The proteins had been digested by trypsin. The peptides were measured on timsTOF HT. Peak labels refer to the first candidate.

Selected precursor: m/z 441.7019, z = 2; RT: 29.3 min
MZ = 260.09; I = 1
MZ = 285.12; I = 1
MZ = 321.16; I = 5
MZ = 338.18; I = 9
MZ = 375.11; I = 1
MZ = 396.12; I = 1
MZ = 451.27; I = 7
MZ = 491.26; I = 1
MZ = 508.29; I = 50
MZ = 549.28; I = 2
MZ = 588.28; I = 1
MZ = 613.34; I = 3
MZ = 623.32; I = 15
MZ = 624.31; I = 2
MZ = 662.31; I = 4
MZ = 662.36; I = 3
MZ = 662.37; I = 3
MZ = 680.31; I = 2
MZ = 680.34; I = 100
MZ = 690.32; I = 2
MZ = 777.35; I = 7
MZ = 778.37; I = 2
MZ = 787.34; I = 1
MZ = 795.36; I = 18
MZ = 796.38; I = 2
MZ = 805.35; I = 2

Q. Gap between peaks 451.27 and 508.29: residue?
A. The gap comes to 57.02. The residue that fits is glycine (G), residue mass 57.02.

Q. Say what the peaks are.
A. {"y(2) +YR": 338.18, "y(3) +L": 451.27, "y(4) +G": 508.29, "y(5) +D": 623.32, "y(6) +G": 680.34, "y(7) +D": 795.36, "b(3) +SDG": 260.09, "y(2)-NH3": 321.16, "y(4)-NH3": 491.26, "y(7)-H2O": 777.35}

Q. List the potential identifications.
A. SDGDGLYR
Probability: 99%

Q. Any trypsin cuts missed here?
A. None present.